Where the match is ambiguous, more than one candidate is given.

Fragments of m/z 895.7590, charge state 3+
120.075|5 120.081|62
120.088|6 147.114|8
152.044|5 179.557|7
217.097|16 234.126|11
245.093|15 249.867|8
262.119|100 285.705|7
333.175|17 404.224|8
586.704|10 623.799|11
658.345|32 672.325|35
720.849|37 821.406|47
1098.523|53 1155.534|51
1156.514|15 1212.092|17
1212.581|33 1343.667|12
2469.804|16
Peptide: FNIDGNNERPSPPPNVDYPLDGEK as its M+1 isotope
ID confidence: fairly confident
Modified residues: none; Elemental formula: C117H174N32O41; Intensity explained: 71%; From protein: Actin-related protein 10 (ACTR10, Q9NZ32); Residues: 231-254; Organism: Homo sapiens; Precursor neutral mass: 2684.255 Da (M+1 peak); Residues the ladder does not order: F1-N2, D4-S11, P14-D17, P19-D21, G22-E23
Fragment ions: 262.119 b2, 120.081 Imm-F, 1155.534 y21 2+, 821.406 y7, 720.849 y13 2+, 672.325 y12 2+, 658.345 y6, 1212.092 y22 2+, 333.175 y3, 245.093 b2-NH3, 1343.667 y12, 623.799 y11 2+, 234.126 a2, 147.114 y1

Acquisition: Organism(s): Homo sapiens. Enzyme: trypsin. Fragmentation | HCD.